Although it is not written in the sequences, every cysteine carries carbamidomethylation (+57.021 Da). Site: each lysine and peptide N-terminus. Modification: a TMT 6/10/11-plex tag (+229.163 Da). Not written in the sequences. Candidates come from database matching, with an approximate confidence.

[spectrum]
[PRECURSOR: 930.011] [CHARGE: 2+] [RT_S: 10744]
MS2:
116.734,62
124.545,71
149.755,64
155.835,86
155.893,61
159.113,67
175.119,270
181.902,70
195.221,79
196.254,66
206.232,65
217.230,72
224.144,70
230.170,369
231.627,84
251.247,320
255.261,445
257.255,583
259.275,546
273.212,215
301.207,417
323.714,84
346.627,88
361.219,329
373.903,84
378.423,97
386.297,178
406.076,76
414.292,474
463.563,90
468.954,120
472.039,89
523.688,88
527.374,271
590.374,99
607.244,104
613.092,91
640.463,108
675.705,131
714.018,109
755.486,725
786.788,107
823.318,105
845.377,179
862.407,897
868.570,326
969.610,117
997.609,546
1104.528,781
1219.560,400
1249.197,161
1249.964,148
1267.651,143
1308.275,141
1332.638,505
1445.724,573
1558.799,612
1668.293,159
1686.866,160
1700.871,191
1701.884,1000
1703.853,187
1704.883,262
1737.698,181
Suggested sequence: AILLDLEPGTMDSVR
Match confidence: 99%
Also possible: none
Modifications: only the fixed ones
Chemical formula: C78[13C]4H140N19[15N]O26S
Calculated mass: 1858.0073 Da
Matched intensity: 54%
Backbone bonds with an ion: 9 of 14
Precursor neutral mass: 1858.007 Da
Labelled peaks:
ion	m/z
y1+	175.119
y3+	361.219
y8+	862.407
y10+	1104.528
y11+	1219.560
y12+	1332.638
y13+	1445.724
y14+	1558.799
b1+	301.207
b2+	414.292
b3+	527.374
b4+	640.463
b5+	755.486
b6+	868.570
b7+	997.609
y8-NH3+	845.377
a1+	273.212
a2+	386.297
a7+	969.610
whole tag	230.170

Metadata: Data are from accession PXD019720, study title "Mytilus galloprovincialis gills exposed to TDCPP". Biological source: Mytilus galloprovincialis. Recorded for this sample: run type: fraction series; material: gills; mixed conditions: control, solvent control (acetone) and TDCPP 10 µg/L at 7 and 28 days; extract: high pH reversed-phase peptide fraction; fraction: fraction 4. Proteins were cut into peptides with trypsin. For these measurements the instrument was LTQ Orbitrap Elite.